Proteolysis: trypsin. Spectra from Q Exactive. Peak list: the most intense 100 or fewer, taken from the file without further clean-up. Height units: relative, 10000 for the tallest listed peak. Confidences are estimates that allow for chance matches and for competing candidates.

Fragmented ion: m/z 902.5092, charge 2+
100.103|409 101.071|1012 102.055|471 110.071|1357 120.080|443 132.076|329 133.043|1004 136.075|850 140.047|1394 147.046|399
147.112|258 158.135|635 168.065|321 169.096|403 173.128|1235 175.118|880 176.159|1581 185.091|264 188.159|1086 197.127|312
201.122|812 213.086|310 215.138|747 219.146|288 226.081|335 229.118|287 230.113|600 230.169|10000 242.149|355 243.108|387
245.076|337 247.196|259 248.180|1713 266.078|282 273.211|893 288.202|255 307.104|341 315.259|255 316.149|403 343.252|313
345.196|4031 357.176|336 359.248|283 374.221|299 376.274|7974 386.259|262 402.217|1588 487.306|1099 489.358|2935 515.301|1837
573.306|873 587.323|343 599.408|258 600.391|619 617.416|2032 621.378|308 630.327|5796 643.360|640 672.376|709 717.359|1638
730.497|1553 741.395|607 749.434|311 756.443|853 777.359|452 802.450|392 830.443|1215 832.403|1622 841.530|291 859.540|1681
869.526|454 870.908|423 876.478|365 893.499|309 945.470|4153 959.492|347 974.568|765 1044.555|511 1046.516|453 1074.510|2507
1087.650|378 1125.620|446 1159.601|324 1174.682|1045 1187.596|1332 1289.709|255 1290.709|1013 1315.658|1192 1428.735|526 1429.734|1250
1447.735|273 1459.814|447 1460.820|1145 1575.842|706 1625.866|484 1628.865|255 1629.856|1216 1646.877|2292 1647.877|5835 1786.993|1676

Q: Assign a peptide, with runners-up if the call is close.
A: [TMT6plex]-DGLDSLDEIQIK[TMT6plex]
Assignment confidence: 99%
Next best: none

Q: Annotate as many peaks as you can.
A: {"101.071": "imm(Q)", "102.055": "imm(E)", "173.128": "internal SL-CO", "201.122": "internal SL", "229.118": "internal LD", "230.169": "tag ion", "242.149": "internal IQ", "245.076": "internal DE", "316.149": "internal LDS", "345.196": "b(1)", "359.248": "y(1)-NH3", "374.221": "a(2)", "376.274": "y(1)", "402.217": "b(2)", "487.306": "a(3)", "489.358": "y(2)", "515.301": "b(3)", "599.408": "y(3)-H2O", "600.391": "y(3)-NH3", "617.416": "y(3)", "630.327": "b(4)", "717.359": "b(5)", "730.497": "y(4)", "802.450": "a(6)", "830.443": "b(6)", "841.530": "y(5)-H2O", "859.540": "y(5)", "893.499": "p-H2O++", "945.470": "b(7)", "974.568": "y(6)", "1046.516": "a(8)", "1074.510": "b(8)", "1087.650": "y(7)", "1159.601": "a(9)", "1174.682": "y(8)", "1187.596": "b(9)", "1289.709": "y(9)", "1315.658": "b(10)", "1428.735": "b(11)", "1459.814": "y(11)"}

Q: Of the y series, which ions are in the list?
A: y1, y2, y3, y4, y5, y6, y7, y8, y9 and y11.

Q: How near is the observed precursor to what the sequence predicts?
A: With a calculated m/z of 902.5088, the error comes to +0.4 ppm.

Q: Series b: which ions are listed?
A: b1, b2, b3, b4, b5, b6, b7, b8, b9, b10 and b11.